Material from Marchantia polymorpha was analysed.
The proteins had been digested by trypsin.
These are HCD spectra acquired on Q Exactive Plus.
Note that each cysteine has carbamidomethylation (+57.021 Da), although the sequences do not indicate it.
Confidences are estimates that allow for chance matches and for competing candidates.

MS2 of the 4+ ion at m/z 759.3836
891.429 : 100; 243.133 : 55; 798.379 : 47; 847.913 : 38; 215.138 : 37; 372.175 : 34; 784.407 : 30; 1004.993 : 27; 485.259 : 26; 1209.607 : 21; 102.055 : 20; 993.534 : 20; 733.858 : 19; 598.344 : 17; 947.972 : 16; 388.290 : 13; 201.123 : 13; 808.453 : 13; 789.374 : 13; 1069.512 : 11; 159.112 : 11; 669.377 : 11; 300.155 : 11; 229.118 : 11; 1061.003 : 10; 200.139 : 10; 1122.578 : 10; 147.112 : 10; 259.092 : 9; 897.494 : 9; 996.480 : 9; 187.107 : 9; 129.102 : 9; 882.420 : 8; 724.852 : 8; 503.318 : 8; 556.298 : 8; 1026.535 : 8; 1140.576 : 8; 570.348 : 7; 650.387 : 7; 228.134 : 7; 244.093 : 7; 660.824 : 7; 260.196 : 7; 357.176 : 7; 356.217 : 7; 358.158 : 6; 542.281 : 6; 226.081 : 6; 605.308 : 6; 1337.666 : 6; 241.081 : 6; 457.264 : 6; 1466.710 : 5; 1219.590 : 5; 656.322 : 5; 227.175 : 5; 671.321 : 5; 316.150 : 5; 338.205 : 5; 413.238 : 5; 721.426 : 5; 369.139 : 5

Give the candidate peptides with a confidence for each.
LEELLADLENLSVEEQSEGQSAFDKLK
Probability: 0.99

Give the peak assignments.
* 891.43 = y16 2+
* 243.13 = b2
* 798.38 = y14 2+
* 847.91 = y15 2+
* 215.14 = a2
* 372.18 = b3
* 784.41 = b7
* 1004.99 = y18 2+
* 485.26 = b4
* 1209.61 = y11
* 102.06 = immonium E
* 993.53 = y9
* 733.86 = y13 2+
* 598.34 = b5
* 947.97 = y17 2+
* 388.29 = y3
* 201.12 = int LS
* 808.45 = y7
* 789.37 = y21 3+
* 1069.51 = y19 2+
* 159.11 = int SV-CO
* 669.38 = b6
* 300.16 = int LAD
* 229.12 = int DL
* 1061.00 = y19-NH3 2+
* 200.14 = int NL-CO
* 1122.58 = y10
* 147.11 = y1
* 259.09 = int EE
* 897.49 = b8
* 996.48 = y18-NH3 2+
* 187.11 = int SV
* 129.10 = y1-H2O
* 882.42 = y16-H2O 2+
* 724.85 = y13-H2O 2+
* 503.32 = y4
* 1026.54 = b9
* 1140.58 = b10
* 570.35 = a5
* 650.39 = y5
* 228.13 = int NL
* 244.09 = int EN
* 660.82 = y12-NH3 2+
* 260.20 = y2
* 357.18 = int LEN
* 356.22 = int ELL
* 358.16 = int DLE
* 226.08 = int EN-H2O
* 605.31 = y11 2+
* 1337.67 = y12
* 241.08 = int EE-H2O
* 457.26 = a4
* 1466.71 = y13
* 227.18 = int LL
* 316.15 = int SVE
* 338.21 = int ELL-H2O
* 413.24 = int LLAD
* 721.43 = y6

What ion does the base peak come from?
m/z 891.429 = y16 2+; the last 16 residues (SVEEQSEGQSAFDKLK), charge 2+.